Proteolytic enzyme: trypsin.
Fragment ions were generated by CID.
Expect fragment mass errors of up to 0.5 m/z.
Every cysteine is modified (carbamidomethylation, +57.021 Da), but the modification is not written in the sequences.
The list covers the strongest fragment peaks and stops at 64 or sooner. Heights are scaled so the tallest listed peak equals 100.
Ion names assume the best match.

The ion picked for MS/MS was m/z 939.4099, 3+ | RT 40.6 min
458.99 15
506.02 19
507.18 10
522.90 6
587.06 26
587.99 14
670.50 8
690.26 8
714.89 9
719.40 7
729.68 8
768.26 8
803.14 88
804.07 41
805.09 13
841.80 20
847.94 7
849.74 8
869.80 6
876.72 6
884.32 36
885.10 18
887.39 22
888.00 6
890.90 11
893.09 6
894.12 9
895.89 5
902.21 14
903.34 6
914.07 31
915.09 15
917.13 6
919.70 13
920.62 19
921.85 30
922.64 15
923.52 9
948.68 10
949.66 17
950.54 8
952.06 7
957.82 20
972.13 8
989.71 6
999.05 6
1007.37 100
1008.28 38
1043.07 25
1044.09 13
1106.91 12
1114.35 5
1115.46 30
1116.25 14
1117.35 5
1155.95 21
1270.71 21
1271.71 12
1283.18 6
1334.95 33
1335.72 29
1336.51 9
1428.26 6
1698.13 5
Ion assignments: y(4) (506.02), y(7) +PAE (803.14), y(8) +V (902.21), y(17) 2+ (887.39), y(18) 2+ +E (952.06), y(21) 2+ +PTE (1115.46), b(4) (458.99), b(5) +Q (587.06), b(8) +PTE (914.07), b(9) +E (1043.07), b(16) 2+ (849.74), b(17) 2+ +S (893.09), b(18) 2+ +E (957.82), b(19) 2+ +V (1007.37), b(22) 2+ +PAE (1155.95), b(25) 2+ +KTE (1334.95), b(17)-H2O 2+ (884.32), b(18)-H2O 2+ (948.68), y(7) isotope (804.07), y(8) isotope (903.34), b(8) isotope (915.09), b(9) isotope (1044.09)
Top hit: EEAEQPTEEPAAEEASSEVPAEKTEE
Match probability: 0.90
Also possible: nothing close
Error: +1.3 ppm; Intensity explained: 55%; Cleavages seen: 10 of 25; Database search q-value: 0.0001; Order not fixed by the main ion series: E1-E4, P6-E8, P10-S16, P20-E22, K23-E25